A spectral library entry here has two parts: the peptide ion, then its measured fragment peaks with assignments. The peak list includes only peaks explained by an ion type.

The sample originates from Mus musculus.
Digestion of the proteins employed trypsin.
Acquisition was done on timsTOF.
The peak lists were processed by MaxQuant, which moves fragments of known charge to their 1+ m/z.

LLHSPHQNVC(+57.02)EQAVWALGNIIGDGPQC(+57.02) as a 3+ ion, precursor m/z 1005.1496
(225.0990; 30) <HS internal>
(226.1192; 248) <PQ internal>
(227.1756; 28) <b(2)>
(228.1345; 116) <NI internal>
(242.1506; 26) <ALG internal>
(283.1429; 127) <GPQ internal>
(285.1558; 80) <LGN internal>
(286.1357; 54) <IGD internal>
(289.0968; 38) <y(2)-H2O>
(290.0803; 138) <y(2)-NH3>
(307.1075; 65) <y(2)>
(341.2191; 68) <NII internal>
(356.1892; 46) <ALGN internal>
(364.2339; 122) <b(3)>
(387.1355; 112) <y(3)-NH3>
(398.1655; 28) <DGPQ internal>
(398.2421; 47) <LGNI internal>
(404.1598; 502) <y(3)>
(418.1393; 41) <C(+57.02)EQ internal>
(451.2675; 70) <b(4)>
(461.1843; 288) <y(4)>
(615.2156; 58) <y(6)-H2O>
(633.2296; 475) <y(6)>
(658.3151; 41) <b(11)²⁺>
(713.3411; 75) <b(12)-H2O²⁺>
(746.3145; 299) <y(7)>
(891.4279; 26) <b(15)-H2O²⁺>
(992.4861; 106) <b(17)²⁺>
(1026.5389; 95) <b(9)>
(1030.4543; 31) <y(10)>
(1078.0173; 134) <b(19)²⁺>
(1078.5352; 112) <b(19)²⁺ M+1>
(1143.5533; 35) <y(11)>
(1443.6827; 530) <b(12)>
(1514.7208; 999) <b(13)>
(1585.7822; 100) <a(14)>
(1596.7672; 147) <b(14)-NH3>
(1613.7844; 720) <b(14)>
(1771.8550; 57) <a(15)>
(1799.8755; 407) <b(15)>
(1870.9023; 670) <b(16)>
(2041.0068; 95) <b(18)>
(2268.1299; 226) <b(20)>
Reliability: secure